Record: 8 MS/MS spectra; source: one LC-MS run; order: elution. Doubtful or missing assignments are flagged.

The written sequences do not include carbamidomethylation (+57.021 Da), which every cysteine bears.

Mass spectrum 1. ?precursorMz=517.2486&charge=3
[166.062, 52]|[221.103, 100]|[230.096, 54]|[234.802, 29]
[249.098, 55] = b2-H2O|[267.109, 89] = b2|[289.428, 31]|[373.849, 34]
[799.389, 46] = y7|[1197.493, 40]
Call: EHPCKVVDYSTSK (toss-up)

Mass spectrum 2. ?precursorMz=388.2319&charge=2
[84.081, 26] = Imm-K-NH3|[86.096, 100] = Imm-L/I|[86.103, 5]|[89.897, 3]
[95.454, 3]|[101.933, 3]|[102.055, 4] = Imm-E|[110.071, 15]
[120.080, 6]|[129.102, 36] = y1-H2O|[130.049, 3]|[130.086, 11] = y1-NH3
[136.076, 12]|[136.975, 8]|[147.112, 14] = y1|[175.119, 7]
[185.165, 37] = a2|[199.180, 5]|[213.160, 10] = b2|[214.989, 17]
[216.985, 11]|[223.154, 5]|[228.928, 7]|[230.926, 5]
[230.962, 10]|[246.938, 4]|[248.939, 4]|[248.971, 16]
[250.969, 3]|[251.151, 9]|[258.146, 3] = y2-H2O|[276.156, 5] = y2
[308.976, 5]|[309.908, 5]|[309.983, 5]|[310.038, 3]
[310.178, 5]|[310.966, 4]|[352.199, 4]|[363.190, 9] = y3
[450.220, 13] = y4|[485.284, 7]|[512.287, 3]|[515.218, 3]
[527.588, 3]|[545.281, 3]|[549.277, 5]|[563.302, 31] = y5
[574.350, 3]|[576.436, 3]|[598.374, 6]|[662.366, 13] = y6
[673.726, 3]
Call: LVLSSEK (very likely)
Elemental formula: C34H62N8O12
Mass error: +0.7 ppm
Explained intensity: 57%
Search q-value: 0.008
Stretches of unproven order: none

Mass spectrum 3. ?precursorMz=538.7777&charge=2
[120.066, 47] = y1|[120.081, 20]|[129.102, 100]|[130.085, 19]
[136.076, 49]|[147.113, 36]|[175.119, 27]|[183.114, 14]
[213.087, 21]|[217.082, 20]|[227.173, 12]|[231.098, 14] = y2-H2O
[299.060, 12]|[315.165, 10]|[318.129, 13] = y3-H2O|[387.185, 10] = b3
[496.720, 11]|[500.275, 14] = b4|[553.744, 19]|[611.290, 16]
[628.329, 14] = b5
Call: KEELQISET (very likely)
Elemental formula: C45H77N11O19
Mass error: +1.0 ppm
Explained intensity: 22%
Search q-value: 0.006
Stretches of unproven order: K1-E3, I6-E8

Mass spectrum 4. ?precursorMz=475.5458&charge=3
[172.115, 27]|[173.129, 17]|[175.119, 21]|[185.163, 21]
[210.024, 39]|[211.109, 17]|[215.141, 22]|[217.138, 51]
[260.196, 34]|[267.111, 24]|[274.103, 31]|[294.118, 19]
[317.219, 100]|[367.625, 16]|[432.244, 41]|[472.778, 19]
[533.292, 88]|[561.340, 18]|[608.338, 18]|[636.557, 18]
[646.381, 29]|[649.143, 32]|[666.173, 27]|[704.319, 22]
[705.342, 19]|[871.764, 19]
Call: no peptide assigned

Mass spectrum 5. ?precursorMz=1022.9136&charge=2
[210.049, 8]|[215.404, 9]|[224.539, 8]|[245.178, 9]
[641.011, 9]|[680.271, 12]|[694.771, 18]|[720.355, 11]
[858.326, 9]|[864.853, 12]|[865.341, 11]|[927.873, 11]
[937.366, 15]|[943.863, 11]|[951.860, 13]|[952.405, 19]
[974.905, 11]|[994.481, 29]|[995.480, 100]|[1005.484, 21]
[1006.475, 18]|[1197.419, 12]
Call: unknown

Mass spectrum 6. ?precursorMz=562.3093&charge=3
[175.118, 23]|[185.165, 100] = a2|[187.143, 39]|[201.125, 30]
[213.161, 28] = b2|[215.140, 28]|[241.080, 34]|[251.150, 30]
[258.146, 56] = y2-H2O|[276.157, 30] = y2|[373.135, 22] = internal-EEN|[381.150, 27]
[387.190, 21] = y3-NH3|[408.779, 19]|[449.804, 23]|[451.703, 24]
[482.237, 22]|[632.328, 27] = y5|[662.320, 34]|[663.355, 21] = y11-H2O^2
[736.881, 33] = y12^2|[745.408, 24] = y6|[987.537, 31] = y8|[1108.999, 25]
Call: VLEENINKIDIQEK (very likely)
Elemental formula: C73H125N19O26
Mass error: +1.0 ppm
Explained intensity: 52%
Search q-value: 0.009
Stretches of unproven order: V1-L2, E3-I6, N7-K8, D10-Q12, E13-K14

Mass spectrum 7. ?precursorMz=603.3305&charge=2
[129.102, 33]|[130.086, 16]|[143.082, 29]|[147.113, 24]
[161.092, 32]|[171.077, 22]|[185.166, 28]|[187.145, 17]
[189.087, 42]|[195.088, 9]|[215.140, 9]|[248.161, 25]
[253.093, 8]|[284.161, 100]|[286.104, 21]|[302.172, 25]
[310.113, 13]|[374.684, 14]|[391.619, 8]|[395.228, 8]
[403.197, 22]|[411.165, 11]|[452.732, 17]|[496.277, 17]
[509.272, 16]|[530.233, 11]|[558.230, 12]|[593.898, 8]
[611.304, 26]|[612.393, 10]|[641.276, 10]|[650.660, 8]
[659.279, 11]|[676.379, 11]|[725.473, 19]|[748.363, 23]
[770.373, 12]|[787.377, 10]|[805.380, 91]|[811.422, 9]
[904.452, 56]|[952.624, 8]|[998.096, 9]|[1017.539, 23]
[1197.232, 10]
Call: no reliable match
Some peaks fit a peptide that may have been co-isolated: STLVGHDTFTK [z=2] - y1 147.113, b2 189.087, y2 248.161, b3 302.172, y3 395.228, y4 496.277, y5 611.304, y6 748.363, y7 805.380, y8 904.452, y9 1017.539

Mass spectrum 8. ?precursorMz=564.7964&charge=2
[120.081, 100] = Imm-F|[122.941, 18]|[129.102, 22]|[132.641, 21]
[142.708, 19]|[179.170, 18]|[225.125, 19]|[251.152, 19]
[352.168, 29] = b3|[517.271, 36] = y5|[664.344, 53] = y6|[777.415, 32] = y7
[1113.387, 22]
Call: GFFLFVEGGR (very likely)
Elemental formula: C55H77N13O13
Mass error: +1.7 ppm
Explained intensity: 61%
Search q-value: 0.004
Stretches of unproven order: G1-F3, V6-R10

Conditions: Conditions of this sample: organism: Plasmodium falciparum. The protein sample was treated with trypsin for digestion. The peptide ions were fragmented by HCD.